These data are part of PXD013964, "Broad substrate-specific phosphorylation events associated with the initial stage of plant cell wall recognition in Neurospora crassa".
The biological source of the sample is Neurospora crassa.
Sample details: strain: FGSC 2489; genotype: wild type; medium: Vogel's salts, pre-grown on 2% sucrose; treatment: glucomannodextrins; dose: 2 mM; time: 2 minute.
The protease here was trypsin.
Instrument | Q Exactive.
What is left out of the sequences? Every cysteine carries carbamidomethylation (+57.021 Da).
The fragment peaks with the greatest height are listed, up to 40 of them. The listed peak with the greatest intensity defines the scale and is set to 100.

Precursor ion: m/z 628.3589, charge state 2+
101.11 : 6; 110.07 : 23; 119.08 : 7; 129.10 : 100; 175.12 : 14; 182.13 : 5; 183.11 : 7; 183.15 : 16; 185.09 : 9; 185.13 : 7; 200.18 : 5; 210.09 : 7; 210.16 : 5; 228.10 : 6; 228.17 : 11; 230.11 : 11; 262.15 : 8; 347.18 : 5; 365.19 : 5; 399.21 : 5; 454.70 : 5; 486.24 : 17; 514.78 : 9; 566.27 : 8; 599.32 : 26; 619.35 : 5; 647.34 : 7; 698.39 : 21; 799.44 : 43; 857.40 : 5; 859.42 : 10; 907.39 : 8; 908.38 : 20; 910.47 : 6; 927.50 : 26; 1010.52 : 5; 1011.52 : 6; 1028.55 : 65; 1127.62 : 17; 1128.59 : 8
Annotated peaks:
y(1)	175.12
y(2)	262.15
y(3)	399.21
y(4)	486.24
y(5)	599.32
y(6)	698.39
y(7)	799.44
y(8)	927.50
y(9)	1028.55
y(9)++	514.78
y(10)	1127.62
b(2)	228.17
y(8)-NH3	910.47
y(9)-NH3	1011.52
b(2)-H2O	210.16
a(1)	101.11
a(2)	200.18
prec-H2O++	619.35
int. TQ	230.11
H immonium	110.07
Peptide call: KVTQTVLSHSR - secure, 99%
Modifications: none | Chemical formula: C53H94N18O17 | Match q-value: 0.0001 | Protein match: Acetyl-CoA carboxylase (NCU08535, Q7SBL5) | Protein's organism: Neurospora crassa | Observed mass: 1254.703 Da | Order not shown by the fragments: none